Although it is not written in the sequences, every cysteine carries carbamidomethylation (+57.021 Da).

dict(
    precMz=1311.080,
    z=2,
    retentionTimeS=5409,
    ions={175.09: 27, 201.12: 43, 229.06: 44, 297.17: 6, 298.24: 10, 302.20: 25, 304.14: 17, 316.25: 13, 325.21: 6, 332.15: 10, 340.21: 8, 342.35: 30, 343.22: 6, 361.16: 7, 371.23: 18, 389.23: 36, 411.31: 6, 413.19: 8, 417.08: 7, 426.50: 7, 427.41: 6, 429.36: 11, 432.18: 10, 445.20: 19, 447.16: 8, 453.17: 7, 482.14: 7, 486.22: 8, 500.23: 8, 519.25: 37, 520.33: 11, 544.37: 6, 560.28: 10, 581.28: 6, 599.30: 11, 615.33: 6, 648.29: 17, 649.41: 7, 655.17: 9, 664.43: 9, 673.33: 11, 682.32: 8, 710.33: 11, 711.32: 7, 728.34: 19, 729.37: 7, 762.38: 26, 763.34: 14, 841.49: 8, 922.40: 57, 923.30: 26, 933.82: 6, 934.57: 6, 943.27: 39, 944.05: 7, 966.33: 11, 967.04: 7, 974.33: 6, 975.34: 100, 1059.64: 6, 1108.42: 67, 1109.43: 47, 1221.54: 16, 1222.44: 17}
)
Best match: DILSDEPGM[Oxidation]SPLEIWCNESQER (99%)
Chemical formula: C109H169N29O42S2
Theoretical neutral mass: 2620.1421 Da
Matched intensity: 60%
Measured neutral mass: 2620.145 Da
Order taken from the database: D1-I2, P7-M9, S10-E13
What each peak is: 175.09 -> y1; 304.14 -> y2; 432.18 -> y3; 519.25 -> y4; 648.29 -> y5; 762.38 -> y6; 922.40 -> y7; 1108.42 -> y8; 1221.54 -> y9; 975.34 -> y16^2; 229.06 -> b2; 342.35 -> b3; 429.36 -> b4; 544.37 -> b5; 673.33 -> b6; 974.33 -> b9; 325.21 -> b3-NH3; 411.31 -> b4-H2O; 655.17 -> b6-H2O; 201.12 -> a2; 520.33 -> y4+i; 649.41 -> y5+i; 763.34 -> y6+i; 923.30 -> y7+i; 1109.43 -> y8+i

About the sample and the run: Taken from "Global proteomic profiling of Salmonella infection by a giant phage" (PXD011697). Derived from Salmonella phage SPN3US. Experimental condition: material: cells; medium: M9CA medium with glucose. The enzyme used for digestion was trypsin. MS/MS acquired on Orbitrap Fusion Lumos. Fragments were measured at unit resolution, so match them within 0.5 m/z.